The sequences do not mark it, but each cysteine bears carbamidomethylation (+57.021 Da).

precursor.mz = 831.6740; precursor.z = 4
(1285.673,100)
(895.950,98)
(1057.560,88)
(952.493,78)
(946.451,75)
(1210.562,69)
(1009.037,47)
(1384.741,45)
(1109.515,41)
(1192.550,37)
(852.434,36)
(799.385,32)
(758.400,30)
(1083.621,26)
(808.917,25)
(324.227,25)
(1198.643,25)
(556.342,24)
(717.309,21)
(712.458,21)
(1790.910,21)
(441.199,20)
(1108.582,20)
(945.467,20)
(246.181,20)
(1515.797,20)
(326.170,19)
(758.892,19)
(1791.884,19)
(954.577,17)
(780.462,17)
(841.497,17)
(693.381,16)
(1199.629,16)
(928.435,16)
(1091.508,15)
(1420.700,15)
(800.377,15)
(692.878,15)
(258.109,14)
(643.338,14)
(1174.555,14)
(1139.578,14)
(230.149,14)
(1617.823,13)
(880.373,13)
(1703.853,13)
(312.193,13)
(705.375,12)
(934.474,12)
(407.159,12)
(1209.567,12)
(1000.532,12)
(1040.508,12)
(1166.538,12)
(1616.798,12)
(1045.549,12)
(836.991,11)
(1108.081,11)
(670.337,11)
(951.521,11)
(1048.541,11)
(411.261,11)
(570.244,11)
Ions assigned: 1285.673 -> y11, 895.950 -> y16++, 1057.560 -> y19++, 952.493 -> y17++, 946.451 -> b8, 1210.562 -> b10, 1009.037 -> y18++, 1384.741 -> y12, 1109.515 -> b9, 1192.550 -> b10-H2O, 852.434 -> y15++, 799.385 -> b7, 758.400 -> y13++, 1083.621 -> y9, 808.917 -> y14++, 324.227 -> int PLL, 1198.643 -> y10, 556.342 -> y5, 717.309 -> int PEVDQ(+0.98)F, 1790.910 -> y16, 441.199 -> int PEVD, 1108.582 -> y20++ isotope, 246.181 -> y2, 1515.797 -> y13, 326.170 -> int PEV, 758.892 -> b13-NH3++, 1791.884 -> b16-NH3, 954.577 -> y8, 841.497 -> y7, 693.381 -> y12++ isotope, 928.435 -> b8-H2O, 1091.508 -> b9-H2O, 1420.700 -> b12, 692.878 -> y12++, 643.338 -> y11++, 230.149 -> b2, 1703.853 -> y15, 312.193 -> int TPL, 705.375 -> y19+++, 407.159 -> int SSTM, 1000.532 -> y18-NH3++, 1108.081 -> y20++, 670.337 -> b6, 411.261 -> int PLLS, 570.244 -> int PEVDQ(+0.98)
Peptide: KTPEVDQ(+0.98)FYTPLLSSTMVSDELERPNVVK (confidence 0.98)
Modifications: deamidation on Q7
Chemical formula: C147H235N35O50S
Mass error: +0.8 ppm
Explained intensity: 84%
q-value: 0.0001
Taxon: Streptococcus mutans
Precursor neutral mass: 3322.667 Da

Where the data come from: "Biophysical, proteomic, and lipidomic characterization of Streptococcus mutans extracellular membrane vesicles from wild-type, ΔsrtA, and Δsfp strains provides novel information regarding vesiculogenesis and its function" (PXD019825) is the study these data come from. The biological material was derived from Streptococcus mutans serotype C. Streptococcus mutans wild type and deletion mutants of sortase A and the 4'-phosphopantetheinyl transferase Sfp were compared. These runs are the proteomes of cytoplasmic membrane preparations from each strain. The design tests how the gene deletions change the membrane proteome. Conditions of this sample: material: cytoplasmic membrane; medium: Terleckyj defined medium; genotype: sfp deletion. Proteolytic enzyme: trypsin. Mass spectrometer: Q Exactive HF.